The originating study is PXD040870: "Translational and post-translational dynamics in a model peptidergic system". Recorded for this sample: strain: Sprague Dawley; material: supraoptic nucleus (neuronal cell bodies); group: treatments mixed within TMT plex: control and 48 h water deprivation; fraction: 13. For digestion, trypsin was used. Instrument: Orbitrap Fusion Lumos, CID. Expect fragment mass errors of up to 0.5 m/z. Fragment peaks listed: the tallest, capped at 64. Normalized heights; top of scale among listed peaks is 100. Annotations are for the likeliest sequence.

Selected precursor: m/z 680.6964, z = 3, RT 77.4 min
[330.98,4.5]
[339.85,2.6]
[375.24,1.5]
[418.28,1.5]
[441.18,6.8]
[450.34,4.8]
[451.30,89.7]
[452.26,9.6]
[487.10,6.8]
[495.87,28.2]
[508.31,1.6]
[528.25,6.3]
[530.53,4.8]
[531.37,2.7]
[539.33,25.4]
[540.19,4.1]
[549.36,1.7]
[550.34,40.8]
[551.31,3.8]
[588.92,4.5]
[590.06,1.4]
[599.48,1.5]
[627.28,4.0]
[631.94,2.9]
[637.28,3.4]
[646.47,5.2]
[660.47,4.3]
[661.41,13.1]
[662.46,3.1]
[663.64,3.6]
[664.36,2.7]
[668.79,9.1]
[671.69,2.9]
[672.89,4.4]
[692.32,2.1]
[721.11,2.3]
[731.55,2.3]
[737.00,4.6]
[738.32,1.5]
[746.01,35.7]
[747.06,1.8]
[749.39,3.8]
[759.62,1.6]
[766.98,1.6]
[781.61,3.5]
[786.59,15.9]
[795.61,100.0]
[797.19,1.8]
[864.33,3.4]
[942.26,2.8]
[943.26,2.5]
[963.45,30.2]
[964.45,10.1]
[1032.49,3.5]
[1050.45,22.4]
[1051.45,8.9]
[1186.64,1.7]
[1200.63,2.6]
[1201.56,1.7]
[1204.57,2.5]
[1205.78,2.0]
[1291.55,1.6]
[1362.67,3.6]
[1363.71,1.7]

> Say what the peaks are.
y(3)++	339.85
y(1)	451.30
y(1) isotope	452.26
y(7)++	495.87
y(8)++	539.33
y(2)	550.34
y(2) isotope	551.31
y(9)++	588.92
y(3)-H2O	660.47
y(3)-NH3	661.41
y(3)-NH3 isotope	662.46
b(13)-H2O++	672.89
b(14)++	746.01
b(15)-H2O++	786.59
b(15)++	795.61
b(7)	864.33
b(8)	963.45
b(8) isotope	964.45
b(9)-H2O	1032.49
b(9)	1050.45
b(9) isotope	1051.45
b(11)	1204.57
b(13)	1362.67
b(13) isotope	1363.71

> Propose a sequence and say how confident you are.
{"TYFSHIDVSPGSAQVK(tmtpro)": 0.99}